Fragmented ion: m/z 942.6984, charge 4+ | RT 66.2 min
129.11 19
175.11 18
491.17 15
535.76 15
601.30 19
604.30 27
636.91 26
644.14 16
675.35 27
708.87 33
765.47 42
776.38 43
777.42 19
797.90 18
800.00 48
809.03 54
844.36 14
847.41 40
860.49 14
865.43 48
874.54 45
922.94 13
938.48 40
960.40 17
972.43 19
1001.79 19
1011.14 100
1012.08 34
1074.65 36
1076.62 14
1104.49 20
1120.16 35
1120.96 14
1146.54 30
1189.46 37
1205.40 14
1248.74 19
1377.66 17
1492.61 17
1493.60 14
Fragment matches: 175.11 = y1 | 491.17 = y4 | 604.30 = y5 | 675.35 = y6 | 776.38 = y7 | 847.41 = y8 | 960.40 = y9 | 1104.49 = y11 | 1377.66 = y14 | 1492.61 = y15 | 1011.14 = y20^2 | 1076.62 = y21^2 | 1120.16 = y22^2 | 1205.40 = y24^2 | 1248.74 = y25^2 | 1146.54 = y33^3 | 1189.46 = y34^3 | 535.76 = b9^2 | 601.30 = b10^2 | 636.91 = b11^2 | 708.87 = b13^2 | 765.47 = b14^2 | 809.03 = b15^2 | 874.54 = b16^2 | 922.94 = b17^2 | 972.43 = b18^2 | 1074.65 = b20^2 | 797.90 = b22^3 or y24-H2O^3 | 938.48 = precursor-H2O^4 | 777.42 = y7 isotope | 1493.60 = y15 isotope
Suggested sequence: TTESQTHREMASGLSMPVGFKN[Deamidated]GTDGSLATAINAMR, 0.95
Modified residues: deamidation on N22
Chemical formula: C155H255N47O56S3
Calculated mass: 3766.7713 Da
Cleavages seen: 23 of 35
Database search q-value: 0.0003

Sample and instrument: Protein digestion was performed with trypsin. Fragmentation by HCD; spectra measured on Orbitrap Fusion. Low-resolution MS/MS; allow 0.5 m/z on fragment masses.